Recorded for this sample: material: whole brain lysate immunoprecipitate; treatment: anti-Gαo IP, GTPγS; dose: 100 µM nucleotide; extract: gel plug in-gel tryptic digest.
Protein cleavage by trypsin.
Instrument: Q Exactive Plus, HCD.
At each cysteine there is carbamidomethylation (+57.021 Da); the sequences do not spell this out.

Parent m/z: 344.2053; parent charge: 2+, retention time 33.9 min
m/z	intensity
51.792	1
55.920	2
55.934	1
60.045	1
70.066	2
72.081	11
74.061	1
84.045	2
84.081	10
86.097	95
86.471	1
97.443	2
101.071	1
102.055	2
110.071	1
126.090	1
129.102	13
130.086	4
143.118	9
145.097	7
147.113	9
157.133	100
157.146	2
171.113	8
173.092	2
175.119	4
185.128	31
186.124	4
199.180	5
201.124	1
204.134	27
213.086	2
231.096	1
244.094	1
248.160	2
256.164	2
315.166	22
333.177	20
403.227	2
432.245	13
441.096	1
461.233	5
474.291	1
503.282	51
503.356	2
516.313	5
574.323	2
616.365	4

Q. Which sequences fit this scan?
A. ALAVEGK
Confidence in the match: 99%

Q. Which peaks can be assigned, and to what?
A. 72.081 [immonium V], 84.045 [immonium E-18], 84.081 [immonium K-17], 86.097 [immonium L/I], 102.055 [immonium E], 129.102 [y1-18], 130.086 [y1-17], 143.118 [int(AV-28)], 147.113 [y1], 157.133 [a2], 171.113 [int(AV)], 185.128 [b2], 186.124 [y2-18], 204.134 [y2], 256.164 [b3], 315.166 [y3-18], 333.177 [y3], 432.245 [y4], 503.282 [y5], 616.365 [y6]